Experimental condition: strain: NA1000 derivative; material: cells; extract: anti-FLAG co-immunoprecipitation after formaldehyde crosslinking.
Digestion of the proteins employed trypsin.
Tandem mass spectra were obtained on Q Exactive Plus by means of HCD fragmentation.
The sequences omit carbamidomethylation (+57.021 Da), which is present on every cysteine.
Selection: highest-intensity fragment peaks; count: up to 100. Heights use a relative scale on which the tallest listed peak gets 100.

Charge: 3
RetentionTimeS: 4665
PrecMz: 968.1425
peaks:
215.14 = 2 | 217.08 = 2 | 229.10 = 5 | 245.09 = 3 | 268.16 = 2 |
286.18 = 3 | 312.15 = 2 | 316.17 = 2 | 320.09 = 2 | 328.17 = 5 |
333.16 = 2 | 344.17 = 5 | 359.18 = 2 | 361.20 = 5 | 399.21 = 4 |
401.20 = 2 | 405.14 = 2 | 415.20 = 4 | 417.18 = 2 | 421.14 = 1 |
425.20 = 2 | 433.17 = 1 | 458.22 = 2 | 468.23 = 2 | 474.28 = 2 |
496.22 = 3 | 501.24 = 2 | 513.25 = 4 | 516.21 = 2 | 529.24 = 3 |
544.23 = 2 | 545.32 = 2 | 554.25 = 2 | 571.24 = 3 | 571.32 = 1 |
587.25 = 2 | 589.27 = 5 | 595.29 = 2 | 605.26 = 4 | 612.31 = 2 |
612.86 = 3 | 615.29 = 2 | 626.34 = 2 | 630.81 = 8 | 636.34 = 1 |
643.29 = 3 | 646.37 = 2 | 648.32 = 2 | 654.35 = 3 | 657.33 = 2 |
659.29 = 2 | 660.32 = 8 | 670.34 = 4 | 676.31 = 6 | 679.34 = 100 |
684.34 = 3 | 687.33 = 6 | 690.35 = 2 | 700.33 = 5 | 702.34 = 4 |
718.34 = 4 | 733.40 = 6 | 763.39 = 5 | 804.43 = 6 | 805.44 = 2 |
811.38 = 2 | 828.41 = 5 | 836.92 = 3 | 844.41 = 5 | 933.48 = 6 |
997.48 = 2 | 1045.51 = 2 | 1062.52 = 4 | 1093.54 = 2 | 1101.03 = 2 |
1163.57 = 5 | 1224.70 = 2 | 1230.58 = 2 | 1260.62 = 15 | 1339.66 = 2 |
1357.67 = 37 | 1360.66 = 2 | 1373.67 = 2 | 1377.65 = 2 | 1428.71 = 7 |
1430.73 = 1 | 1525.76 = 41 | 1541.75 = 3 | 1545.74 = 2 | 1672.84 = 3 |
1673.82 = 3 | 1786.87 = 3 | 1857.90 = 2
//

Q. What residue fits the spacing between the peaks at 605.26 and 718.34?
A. The residue mass of leucine or isoleucine (L/I) is 113.08, which matches the gap of 113.08.

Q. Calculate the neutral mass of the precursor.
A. By the relation M = (m/z − 1.00728) × 3, M is 2901.406 Da.

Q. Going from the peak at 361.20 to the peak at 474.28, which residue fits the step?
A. That is a gap of 113.08, so it matches leucine or isoleucine (L/I) (residue mass 113.08).

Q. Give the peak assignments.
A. 361.20 -> y2 +WR | 474.28 -> y3 +I | 545.32 -> y4 +A | 646.37 -> y5 +T | 733.40 -> y6 +S | 804.43 -> y7 +A | 933.48 -> y8 +E | 1062.52 -> y9 +E | 1163.57 -> y10 +T | 1260.62 -> y11 +P | 630.81 -> y11 2+ | 1357.67 -> y12 +P | 679.34 -> y12 2+ | 1428.71 -> y13 +A | 1525.76 -> y14 +P | 763.39 -> y14 2+ | 1672.84 -> y15 +F | 836.92 -> y15 2+ | 1786.87 -> y16 +N | 1857.90 -> y17 +A | 320.09 -> b3 +GM[Oxidation]D | 421.14 -> b4 +T | 605.26 -> b6 +LA | 718.34 -> b7 +L | 1045.51 -> b10 +PMV | 1230.58 -> b12 +AN | 1377.65 -> b13 +F | 1545.74 -> b15 +PA | 1339.66 -> y12-H2O | 670.34 -> y12-H2O 2+ | 828.41 -> y15-NH3 2+ | 516.21 -> b5-H2O | 587.25 -> b6-H2O | 654.35 -> b7-CH4SO | 700.33 -> b7-H2O | 690.35 -> a7 | 215.14 -> int(TL) | 217.08 -> int(DT) | 229.10 -> int(PM) | 268.16 -> int(TLA-H2O) | 286.18 -> int(TLA) | 316.17 -> int(FPA) | 328.17 -> int(PMV) | 333.16 -> int(ANF) | 399.21 -> int(PMVA) | 401.20 -> int(DTLA) | 425.20 -> int(PPTE) | 513.25 -> int(PMVAN) | 554.25 -> int(PPTEE) | 660.32 -> int(PMVANF)

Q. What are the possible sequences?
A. GM[Oxidation]DTLALPMVANFPAPPTEEASTAIWR, confident

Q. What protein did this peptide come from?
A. Soluble lytic murein transglycosylase SdpA (sdpA, A0A0H3C7P1), residues 279 to 305.

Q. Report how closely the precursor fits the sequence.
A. Theoretical m/z = 968.1420, thus error = +0.5 ppm.

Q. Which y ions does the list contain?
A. y2, y3, y4, y5, y6, y7, y8, y9, y10, y11, y12, y13, y14, y15, y16 and y17.

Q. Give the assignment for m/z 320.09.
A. The m/z 320.09 peak is b3, meaning the first 3 residues (GMD), charge 1+.